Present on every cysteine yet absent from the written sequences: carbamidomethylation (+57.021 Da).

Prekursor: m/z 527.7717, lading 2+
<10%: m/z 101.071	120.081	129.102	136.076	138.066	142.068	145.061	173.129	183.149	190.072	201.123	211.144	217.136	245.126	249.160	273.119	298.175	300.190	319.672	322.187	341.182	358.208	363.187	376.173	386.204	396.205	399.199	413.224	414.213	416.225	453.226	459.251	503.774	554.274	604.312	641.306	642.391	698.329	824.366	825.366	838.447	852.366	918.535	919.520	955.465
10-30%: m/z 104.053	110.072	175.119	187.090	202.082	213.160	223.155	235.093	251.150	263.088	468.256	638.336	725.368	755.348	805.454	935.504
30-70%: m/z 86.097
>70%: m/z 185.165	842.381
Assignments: 175.119 -> y1, 322.187 -> y2, 453.226 -> y3, 554.274 -> y4, 641.306 -> y5, 698.329 -> y6, 755.348 -> y7, 842.381 -> y8, 955.465 -> y9, 213.160 -> b2, 300.190 -> b3, 824.366 -> y8-H2O, 185.165 -> a2, 145.061 -> int(SG), 173.129 -> int(LS-CO), 201.123 -> int(LS), 202.082 -> int(SGG), 86.097 -> imm(L/I), 104.053 -> imm(M), 120.081 -> imm(F), 825.366 -> y8-H2O isotope
Best candidate: VLSGGSTMFR (prob. 0.99)
Calculated monoisotopic mass: 1053.5277 Da; Mass error: +1.1 ppm; Intensity explained: 54%; Bond coverage: 9 of 9

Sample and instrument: Sample species: Homo sapiens. Sample conditions: run type: fraction series; strain: Hep3B; material: cells; health: hepatocellular carcinoma; method: Q Exactive, data-dependent LC-MS/MS; fraction: fraction 13. These are HCD spectra.